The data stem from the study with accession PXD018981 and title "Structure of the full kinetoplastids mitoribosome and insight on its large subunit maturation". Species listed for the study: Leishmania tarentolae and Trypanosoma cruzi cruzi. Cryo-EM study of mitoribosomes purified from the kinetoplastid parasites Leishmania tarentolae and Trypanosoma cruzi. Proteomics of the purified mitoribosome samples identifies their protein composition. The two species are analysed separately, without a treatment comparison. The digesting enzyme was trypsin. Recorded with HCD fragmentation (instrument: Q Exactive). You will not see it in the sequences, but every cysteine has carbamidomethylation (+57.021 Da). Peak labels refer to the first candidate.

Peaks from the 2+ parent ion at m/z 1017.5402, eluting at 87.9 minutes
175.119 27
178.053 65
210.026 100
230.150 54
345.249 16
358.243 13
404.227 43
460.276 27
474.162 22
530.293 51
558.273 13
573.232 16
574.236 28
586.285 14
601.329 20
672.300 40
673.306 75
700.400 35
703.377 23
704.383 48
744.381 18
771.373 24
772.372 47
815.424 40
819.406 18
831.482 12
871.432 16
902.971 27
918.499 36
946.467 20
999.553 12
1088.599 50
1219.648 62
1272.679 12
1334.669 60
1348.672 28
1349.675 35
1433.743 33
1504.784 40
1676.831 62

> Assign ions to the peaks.
y1 +R = 175.119, y4 +SAA = 404.227, y8 = 831.482, y9 +S = 918.499, y11 +GL = 1088.599, y12 +M = 1219.648, y13 +D = 1334.669, y14 +V = 1433.743, y15 +A = 1504.784, y17 +GD = 1676.831, y18++ +K = 902.971, b2 +TK = 230.150, b3 +K = 358.243, b5 +GD = 530.293, b6 +A = 601.329, b7 +V = 700.400, b8 +D = 815.424, b9 +M = 946.467, y15-NH3++ = 744.381

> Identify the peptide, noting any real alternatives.
TKKGDAVDMGLSSQLVSAAR (confident)